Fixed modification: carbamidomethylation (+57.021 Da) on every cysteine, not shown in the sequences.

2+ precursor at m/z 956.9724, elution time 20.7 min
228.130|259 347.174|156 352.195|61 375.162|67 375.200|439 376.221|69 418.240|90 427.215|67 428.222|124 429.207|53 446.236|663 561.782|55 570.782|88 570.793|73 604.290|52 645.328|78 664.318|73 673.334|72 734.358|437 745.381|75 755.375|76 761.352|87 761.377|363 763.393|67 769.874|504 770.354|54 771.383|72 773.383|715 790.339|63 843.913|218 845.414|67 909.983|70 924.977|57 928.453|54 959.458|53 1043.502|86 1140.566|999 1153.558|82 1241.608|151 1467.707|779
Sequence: VQFAPETPGPQPSAETTR
Probability: 90%
Not ruled out: none found
PTMs: none
Formula: C83H129N23O29
Matched intensity: 79%
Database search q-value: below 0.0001
Organism: Mus musculus
Observed mass: 1911.930 Da
Order not fixed by the main ion series: V1-Q2, P5-E6, G9-Q11, S13-R18
Interpreted peaks: 664.318: y6; 761.377: y7; 1043.502: y10; 1140.566: y11; 570.782: y11++; 1241.608: y12; 1467.707: y14; 734.358: y14++; 769.874: y15++; 228.130: b2; 375.200: b3; 446.236: b4; 773.383: b7; 561.782: y11-H2O++; 761.352: y15-NH3++; 428.222: b4-H2O; 429.207: b4-NH3; 755.375: b7-H2O; 745.381: a7

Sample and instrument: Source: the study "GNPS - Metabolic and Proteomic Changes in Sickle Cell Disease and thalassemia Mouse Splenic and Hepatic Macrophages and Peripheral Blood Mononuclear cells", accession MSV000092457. Sampled organism(s): Mus musculus. Sample details: material: spleen macrophages; health: beta-thalassemia; genotype: Hbbth3/+ (heterozygous beta1/beta2 globin deletion). Proteins were subjected to digestion with trypsin. The instrument was timsTOF Pro 2.